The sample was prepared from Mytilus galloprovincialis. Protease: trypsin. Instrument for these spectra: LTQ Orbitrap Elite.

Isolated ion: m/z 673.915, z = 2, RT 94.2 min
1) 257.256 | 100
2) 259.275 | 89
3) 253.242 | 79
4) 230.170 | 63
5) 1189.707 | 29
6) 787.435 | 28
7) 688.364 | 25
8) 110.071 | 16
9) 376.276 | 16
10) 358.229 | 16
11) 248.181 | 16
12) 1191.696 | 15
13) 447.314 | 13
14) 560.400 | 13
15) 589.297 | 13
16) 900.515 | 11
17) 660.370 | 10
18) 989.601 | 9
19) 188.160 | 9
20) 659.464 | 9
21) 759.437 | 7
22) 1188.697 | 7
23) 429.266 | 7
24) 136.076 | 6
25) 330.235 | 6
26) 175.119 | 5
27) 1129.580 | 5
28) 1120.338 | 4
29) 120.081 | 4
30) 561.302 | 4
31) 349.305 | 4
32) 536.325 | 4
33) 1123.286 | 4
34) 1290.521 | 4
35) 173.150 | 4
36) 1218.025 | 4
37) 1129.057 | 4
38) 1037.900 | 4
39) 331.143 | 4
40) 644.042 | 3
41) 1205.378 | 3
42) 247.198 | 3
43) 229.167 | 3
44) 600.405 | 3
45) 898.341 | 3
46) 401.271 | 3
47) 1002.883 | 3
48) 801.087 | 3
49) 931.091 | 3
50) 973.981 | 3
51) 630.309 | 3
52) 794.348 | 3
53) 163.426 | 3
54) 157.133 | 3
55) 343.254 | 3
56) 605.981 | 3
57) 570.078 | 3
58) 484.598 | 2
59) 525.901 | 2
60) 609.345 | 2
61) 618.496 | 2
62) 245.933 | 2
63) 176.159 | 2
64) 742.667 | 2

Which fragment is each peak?
  376.276 y1 +K(+229.16)
  447.314 y2 +A
  560.400 y3 +L
  659.464 y4 +V
  330.235 y4(2+)
  989.601 y7 +AC(+57.02)V
  358.229 b1 +(+229.16)-Q
  429.266 b2 +A
  589.297 b3 +C(+57.02)
  688.364 b4 +V
  787.435 b5 +V
  900.515 b6 +L
  401.271 a2
  561.302 a3
  660.370 a4
  759.437 a5
  331.143 internal AC(+57.02)V
  230.170 intact tag

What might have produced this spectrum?
(+229.16)-QAC(+57.02)VVLAK(+229.16)
Conf.: 99%

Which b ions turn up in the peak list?
b1, b2, b3, b4, b5 and b6.

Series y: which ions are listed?
y1, y2, y3, y4 and y7.

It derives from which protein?
Charged multivesicular body protein 2B (MGAL_10B049347, A0A8B6FD85), residues 99 to 106; number of other genes with the same peptide: 1.